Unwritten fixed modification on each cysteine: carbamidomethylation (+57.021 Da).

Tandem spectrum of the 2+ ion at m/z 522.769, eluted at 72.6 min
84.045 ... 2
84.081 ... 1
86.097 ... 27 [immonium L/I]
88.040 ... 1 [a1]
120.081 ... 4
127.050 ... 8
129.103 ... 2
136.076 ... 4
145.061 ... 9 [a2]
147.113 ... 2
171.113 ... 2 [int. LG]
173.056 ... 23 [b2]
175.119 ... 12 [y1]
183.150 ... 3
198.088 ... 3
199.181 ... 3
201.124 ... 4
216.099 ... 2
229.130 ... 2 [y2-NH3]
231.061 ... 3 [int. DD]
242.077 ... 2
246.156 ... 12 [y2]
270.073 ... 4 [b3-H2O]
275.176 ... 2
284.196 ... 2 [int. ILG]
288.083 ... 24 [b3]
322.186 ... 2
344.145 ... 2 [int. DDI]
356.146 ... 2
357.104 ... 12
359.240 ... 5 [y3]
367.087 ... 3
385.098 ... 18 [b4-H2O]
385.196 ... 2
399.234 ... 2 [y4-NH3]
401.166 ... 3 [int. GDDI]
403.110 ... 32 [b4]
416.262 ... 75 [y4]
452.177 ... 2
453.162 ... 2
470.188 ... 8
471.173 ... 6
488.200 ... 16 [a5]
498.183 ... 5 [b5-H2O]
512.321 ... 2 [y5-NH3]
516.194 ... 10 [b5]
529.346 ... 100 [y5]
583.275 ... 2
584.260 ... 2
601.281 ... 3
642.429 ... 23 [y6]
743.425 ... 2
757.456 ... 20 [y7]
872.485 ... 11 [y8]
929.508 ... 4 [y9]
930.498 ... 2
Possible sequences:
1. N[Deamidated]GDDILGLAR	0.99
Chemical formula: C43H73N13O17; Theoretical neutral mass: 1043.5247 Da; Backbone bonds with an ion: 9 of 9; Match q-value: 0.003; Measured neutral mass: 1043.523 Da; Order taken from the database: none

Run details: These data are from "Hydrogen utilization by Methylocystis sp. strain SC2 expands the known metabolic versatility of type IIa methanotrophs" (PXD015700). The sample originates from Methylocystis hydrogenophila. Recorded for this sample: strain: SC2; material: cells. The proteins had been digested by trypsin. Measured on Q Exactive.